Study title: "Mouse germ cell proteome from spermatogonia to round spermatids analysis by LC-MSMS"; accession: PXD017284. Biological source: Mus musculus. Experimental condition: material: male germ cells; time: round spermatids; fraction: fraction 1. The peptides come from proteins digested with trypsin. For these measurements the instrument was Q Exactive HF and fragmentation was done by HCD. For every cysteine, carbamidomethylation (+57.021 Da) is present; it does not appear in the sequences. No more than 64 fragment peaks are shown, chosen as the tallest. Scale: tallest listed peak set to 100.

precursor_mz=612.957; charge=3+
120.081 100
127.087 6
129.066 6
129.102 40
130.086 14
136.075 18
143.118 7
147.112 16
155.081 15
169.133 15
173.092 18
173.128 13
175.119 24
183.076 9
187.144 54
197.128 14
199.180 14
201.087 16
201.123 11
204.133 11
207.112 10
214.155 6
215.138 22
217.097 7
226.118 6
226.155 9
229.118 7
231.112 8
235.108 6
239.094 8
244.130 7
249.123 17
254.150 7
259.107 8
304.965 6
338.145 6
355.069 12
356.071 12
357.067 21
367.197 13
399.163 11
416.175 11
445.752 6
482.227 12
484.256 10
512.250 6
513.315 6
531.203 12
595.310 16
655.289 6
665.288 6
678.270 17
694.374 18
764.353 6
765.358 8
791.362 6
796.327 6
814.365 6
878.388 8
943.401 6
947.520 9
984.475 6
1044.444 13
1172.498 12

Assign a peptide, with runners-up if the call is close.
TLIAEHQTFMEEMTR (confidence 0.99)

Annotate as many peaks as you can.
imm. F (120.081) | a2 (187.144) | y1 (175.119) | b2 (215.138) | b2-H2O (197.128) | y8 (1044.444) | y9 (1172.498) | y7 (943.401) | y5 (665.288) | y6 (796.327) | y10 2+ (655.289) | AEH internal (338.145)

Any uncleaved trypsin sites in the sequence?
No missed sites.

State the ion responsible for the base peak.
At m/z 120.081 the ion is imm. F, which denotes the immonium ion of phenylalanine.